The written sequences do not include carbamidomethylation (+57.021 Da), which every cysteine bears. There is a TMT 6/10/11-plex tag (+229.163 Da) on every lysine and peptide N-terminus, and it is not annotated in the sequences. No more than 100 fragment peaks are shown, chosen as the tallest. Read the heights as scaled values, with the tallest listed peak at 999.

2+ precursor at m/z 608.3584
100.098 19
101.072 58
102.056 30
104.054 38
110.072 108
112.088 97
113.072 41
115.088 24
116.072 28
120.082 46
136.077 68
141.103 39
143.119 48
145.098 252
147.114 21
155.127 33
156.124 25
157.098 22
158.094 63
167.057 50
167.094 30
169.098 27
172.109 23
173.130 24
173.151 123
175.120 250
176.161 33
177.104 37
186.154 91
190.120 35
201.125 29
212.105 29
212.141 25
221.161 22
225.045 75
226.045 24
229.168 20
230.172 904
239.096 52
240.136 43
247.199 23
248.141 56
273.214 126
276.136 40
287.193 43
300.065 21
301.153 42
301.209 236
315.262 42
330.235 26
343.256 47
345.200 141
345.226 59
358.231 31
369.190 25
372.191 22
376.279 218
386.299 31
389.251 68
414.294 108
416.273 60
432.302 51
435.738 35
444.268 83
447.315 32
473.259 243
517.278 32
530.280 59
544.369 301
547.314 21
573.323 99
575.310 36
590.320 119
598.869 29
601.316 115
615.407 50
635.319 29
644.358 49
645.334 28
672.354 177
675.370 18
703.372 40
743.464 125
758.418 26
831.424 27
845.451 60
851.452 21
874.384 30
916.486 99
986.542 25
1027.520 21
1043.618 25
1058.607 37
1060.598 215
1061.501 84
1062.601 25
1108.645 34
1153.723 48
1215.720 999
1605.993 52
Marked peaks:
m/z 376.279: y1 +K
m/z 447.315: y2 +A
m/z 544.369: y3 +P
m/z 615.407: y4 +A
m/z 743.464: y6 +GA
m/z 287.193: b1 +G
m/z 358.231: b2 +A
m/z 473.259: b3 +D
m/z 530.280: b4 +G
m/z 601.316: b5 +A
m/z 672.354: b6 +A
m/z 330.235: a2
m/z 573.323: a5
m/z 644.358: a6
m/z 1215.720: parent
m/z 230.172: tag ion
Proposed peptide: GADGAAPAK
Confidence: almost certain, 99%
Close rivals: n/a
Modified residues: only the fixed ones
Chemical formula: C47[13C]8H92N12[15N]2O16
Protein match: Outer membrane protein assembly factor BamC (bamC, Q0KCC5)
Protein positions: 281-289
Observed mass: 1214.702 Da
Peptide ends: one end was not made by the enzyme

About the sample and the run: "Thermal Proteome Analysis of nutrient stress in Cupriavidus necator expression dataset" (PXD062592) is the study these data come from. Organism(s): Cupriavidus necator H16. Cells lysed in urea or heated over a 30–100 °C gradient then lysed; tryptic digestion, TMT-10plex labelling for thermal profiling; nano-LC C18, 300 min gradient; Q Exactive positive mode, top-12 DDA HCD; MaxQuant search. Sample conditions: strain: H16; material: cells. The digest was prepared with trypsin. The mass spectrometer used for acquisition was Q Exactive. Fragment peaks have been charge-reduced to 1+ wherever their charge could be determined.